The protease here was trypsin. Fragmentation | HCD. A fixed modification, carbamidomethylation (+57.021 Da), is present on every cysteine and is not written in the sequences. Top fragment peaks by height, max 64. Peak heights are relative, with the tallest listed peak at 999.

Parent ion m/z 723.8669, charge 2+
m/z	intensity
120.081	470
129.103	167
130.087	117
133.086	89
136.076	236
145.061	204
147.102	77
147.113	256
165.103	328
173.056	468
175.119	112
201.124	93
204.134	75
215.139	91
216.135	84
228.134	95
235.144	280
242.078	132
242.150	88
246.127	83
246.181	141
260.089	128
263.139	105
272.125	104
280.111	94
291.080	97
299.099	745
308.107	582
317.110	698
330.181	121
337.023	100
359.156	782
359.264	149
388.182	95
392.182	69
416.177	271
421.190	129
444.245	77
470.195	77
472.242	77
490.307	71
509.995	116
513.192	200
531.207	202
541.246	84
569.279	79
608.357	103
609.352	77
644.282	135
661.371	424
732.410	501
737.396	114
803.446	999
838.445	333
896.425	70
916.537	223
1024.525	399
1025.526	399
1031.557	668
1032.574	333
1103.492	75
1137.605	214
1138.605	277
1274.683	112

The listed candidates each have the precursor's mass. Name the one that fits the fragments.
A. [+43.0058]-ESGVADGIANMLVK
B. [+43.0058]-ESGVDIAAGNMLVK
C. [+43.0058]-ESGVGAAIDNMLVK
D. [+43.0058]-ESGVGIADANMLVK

B, [+43.0058]-ESGVDIAAGNMLVK.

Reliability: firm, 99%
Fragment annotation:
129.103 → y1-H2O
130.087 → y1-NH3
145.061 → a1
147.113 → y1
173.056 → b1
242.078 → b2-H2O
246.181 → y2
260.089 → b2
272.125 → int. GVD
299.099 → b3-H2O
317.110 → b3
359.156 → int. SGVD
359.264 → y3
388.182 → a4
416.177 → b4
490.307 → y4
513.192 → b5-H2O
531.207 → b5
644.282 → b6
661.371 → y6
732.410 → y7
803.446 → y8
916.537 → y9
1031.557 → y10
1274.683 → y13